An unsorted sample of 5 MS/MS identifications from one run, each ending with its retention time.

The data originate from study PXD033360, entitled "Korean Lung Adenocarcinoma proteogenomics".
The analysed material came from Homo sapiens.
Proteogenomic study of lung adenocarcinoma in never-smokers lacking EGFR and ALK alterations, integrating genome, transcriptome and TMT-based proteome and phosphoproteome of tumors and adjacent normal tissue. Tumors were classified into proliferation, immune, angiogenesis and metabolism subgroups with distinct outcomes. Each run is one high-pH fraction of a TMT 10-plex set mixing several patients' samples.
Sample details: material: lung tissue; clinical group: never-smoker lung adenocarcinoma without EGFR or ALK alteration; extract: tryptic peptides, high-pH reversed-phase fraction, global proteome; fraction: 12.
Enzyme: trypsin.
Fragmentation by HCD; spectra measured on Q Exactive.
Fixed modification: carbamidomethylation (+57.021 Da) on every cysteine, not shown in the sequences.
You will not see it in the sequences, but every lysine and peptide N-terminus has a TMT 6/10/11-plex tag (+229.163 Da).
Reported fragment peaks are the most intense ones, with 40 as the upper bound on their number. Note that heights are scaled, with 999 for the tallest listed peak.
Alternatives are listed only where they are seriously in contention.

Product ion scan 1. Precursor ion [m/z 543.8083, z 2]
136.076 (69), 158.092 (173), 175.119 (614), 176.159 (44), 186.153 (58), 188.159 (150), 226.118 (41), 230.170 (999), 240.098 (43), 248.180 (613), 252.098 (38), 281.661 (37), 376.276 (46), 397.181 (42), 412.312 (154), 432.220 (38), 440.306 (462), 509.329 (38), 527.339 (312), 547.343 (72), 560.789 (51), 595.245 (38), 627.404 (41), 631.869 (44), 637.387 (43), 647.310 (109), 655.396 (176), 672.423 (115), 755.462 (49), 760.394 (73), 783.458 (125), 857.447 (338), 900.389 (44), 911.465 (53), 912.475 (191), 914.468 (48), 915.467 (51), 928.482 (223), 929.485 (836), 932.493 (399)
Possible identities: {"PLSQQER": "secure"}
Explained peaks: 175.12 y1 +R, 432.22 y3 +QE, 647.31 y5 +SQ, 760.39 y6 +L, 440.31 b2 +PL, 527.34 b3 +S, 655.40 b4 +Q, 783.46 b5 +Q, 158.09 y1-NH3, 509.33 b3-H2O, 637.39 b4-H2O, 412.31 a2, 627.40 a4, 755.46 a5, 230.17 whole tag
RT: 85.2 min

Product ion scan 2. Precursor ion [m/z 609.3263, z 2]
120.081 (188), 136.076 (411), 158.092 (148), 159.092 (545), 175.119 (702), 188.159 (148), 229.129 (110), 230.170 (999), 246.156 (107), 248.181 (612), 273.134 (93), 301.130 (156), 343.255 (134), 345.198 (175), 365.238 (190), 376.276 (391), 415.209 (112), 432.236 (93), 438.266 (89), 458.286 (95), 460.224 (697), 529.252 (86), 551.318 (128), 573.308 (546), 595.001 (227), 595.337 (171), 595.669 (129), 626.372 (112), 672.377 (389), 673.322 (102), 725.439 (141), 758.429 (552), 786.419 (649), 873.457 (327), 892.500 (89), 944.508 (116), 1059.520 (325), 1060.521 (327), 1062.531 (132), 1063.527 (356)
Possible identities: {"DDLVNWAR": "secure"}
Explained peaks: 175.12 y1 +R, 246.16 y2 +A, 432.24 y3 +W, 758.43 y6 +LVN, 873.46 y7 +D, 345.20 b1 +D, 460.22 b2 +D, 573.31 b3 +L, 672.38 b4 +V, 786.42 b5 +N, 158.09 y1-NH3, 229.13 y2-NH3, 415.21 y3-NH3, 529.25 y4-NH3, 273.13 int(NW-CO), 301.13 int(NW), 159.09 imm(W), 230.17 whole tag
RT: 144.4 min

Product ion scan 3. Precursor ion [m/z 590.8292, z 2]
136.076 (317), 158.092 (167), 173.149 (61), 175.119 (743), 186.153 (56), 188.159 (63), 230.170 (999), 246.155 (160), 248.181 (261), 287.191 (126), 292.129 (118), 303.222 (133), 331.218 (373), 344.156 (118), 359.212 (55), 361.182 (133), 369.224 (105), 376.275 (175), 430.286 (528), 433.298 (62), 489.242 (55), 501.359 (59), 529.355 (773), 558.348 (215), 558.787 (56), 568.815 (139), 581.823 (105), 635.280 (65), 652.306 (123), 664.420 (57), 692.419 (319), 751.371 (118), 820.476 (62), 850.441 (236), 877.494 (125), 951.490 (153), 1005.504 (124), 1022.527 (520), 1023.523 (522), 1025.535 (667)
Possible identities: {"TVVYQGER": "secure"}
Explained peaks: 175.12 y1 +R, 361.18 y3 +GE, 489.24 y4 +Q, 652.31 y5 +Y, 751.37 y6 +V, 850.44 y7 +V, 331.22 b1 +T, 430.29 b2 +V, 529.36 b3 +V, 692.42 b4 +Y, 820.48 b5 +Q, 877.49 b6 +G, 158.09 y1-NH3, 344.16 y3-NH3, 635.28 y5-NH3, 303.22 a1, 501.36 a3, 664.42 a4, 581.82 precursor-H2O^2+, 292.13 int(YQ), 136.08 imm(Y), 230.17 whole tag
RT: 95.9 min

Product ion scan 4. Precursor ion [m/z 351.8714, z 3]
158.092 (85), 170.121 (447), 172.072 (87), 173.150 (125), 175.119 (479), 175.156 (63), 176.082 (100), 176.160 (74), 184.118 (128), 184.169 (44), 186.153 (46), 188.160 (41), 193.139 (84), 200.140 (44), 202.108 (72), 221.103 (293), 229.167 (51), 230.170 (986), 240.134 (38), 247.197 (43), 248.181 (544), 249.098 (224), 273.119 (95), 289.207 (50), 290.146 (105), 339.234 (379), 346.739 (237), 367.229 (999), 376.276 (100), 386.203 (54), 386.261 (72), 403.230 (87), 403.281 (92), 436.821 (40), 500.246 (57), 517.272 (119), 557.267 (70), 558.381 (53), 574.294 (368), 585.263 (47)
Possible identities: {"HIGNLDR": "secure"}
Explained peaks: 175.12 y1 +R, 290.15 y2 +D, 403.23 y3 +L, 517.27 y4 +N, 574.29 y5 +G, 367.23 b1 +H, 184.12 b1^2+, 158.09 y1-NH3, 273.12 y2-NH3, 386.20 y3-NH3, 500.25 y4-NH3, 557.27 y5-NH3, 339.23 a1, 172.07 int(GN), 230.17 whole tag
RT: 82.7 min

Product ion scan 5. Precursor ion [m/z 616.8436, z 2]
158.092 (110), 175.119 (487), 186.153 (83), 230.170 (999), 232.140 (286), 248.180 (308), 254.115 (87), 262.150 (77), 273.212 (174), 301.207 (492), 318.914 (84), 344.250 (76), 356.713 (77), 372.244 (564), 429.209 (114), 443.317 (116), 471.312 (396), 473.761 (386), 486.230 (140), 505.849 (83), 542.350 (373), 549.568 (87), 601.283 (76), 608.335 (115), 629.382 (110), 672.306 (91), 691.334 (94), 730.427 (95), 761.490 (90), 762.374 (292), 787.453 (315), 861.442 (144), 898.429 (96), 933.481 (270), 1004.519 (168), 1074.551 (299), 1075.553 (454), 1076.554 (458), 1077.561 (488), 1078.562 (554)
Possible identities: {"AAVASTGPSSR": "secure"}
Explained peaks: 175.12 y1 +R, 262.15 y2 +S, 691.33 y7, 762.37 y8 +A, 861.44 y9 +V, 301.21 b1 +A, 372.24 b2 +A, 471.31 b3 +V, 542.35 b4 +A, 629.38 b5 +S, 730.43 b6 +T, 787.45 b7 +G, 158.09 y1-NH3, 429.21 y4-NH3, 486.23 y5-NH3, 273.21 a1, 344.25 a2, 443.32 a3, 608.34 precursor-NH3^2+, 230.17 whole tag
RT: 79.3 min